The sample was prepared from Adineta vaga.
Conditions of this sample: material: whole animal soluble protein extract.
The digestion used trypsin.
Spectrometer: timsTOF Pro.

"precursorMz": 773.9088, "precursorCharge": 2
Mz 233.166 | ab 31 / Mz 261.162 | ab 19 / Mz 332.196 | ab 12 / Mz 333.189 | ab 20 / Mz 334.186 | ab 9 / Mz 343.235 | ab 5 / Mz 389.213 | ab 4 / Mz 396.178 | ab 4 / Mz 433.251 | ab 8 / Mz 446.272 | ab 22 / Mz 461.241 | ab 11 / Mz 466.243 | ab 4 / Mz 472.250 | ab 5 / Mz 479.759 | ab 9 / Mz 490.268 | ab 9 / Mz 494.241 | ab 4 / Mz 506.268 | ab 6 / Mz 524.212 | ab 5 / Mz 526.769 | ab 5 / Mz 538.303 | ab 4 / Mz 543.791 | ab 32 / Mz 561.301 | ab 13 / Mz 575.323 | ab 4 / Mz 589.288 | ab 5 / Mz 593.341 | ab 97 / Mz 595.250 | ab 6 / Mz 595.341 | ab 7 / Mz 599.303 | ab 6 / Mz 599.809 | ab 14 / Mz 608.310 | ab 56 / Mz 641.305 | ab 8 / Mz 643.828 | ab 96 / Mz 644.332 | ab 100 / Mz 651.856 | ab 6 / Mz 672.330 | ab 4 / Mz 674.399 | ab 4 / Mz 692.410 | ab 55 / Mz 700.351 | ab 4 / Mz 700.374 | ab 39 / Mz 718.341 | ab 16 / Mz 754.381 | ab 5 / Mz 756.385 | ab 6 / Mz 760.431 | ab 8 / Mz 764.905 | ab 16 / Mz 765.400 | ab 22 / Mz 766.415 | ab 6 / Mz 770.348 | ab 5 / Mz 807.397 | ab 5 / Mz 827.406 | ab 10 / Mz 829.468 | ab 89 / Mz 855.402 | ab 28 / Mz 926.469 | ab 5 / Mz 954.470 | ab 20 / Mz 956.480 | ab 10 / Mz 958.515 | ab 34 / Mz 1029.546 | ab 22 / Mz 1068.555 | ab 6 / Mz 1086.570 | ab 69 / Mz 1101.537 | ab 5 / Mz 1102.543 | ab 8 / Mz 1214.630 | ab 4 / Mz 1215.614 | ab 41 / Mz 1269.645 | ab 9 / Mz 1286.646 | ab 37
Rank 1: FIAEGAEHVFITGR, probable / FLAEGAEHVFITGR, unlikely
The sequence fits with Ile and with Leu.
Chemical formula: C71H107N19O20 | Calculated monoisotopic mass: 1545.7940 Da | Precursor mass error: +5.9 ppm | Intensity explained: 84% | Order taken from the database: T12-R14
Fragment assignments for the leading candidate:
y12^2+ isotope 644.332
y5 593.341
y12^2+ 643.828
y7 829.468
y10 1086.570
y11^2+ 608.310
y6 692.410
y11 1215.614
y13^2+ 700.374
y12 1286.646
y8 958.515
y10^2+ 543.791
a2 233.166
b8 855.402
precursor-NH3^2+ 765.400
y4 446.272
y9 1029.546
y3 333.189
b9 954.470
b2 261.162
b7 718.341
precursor-H2O^2+ 764.905
b3 332.196
b4 461.241
a8 827.406
y8^2+ 479.759
y9-H2O^2+ 506.268
y10-H2O 1068.555
y11-H2O^2+ 599.303
a9 926.469
b10 1101.537
b11 1214.630
y6-H2O 674.399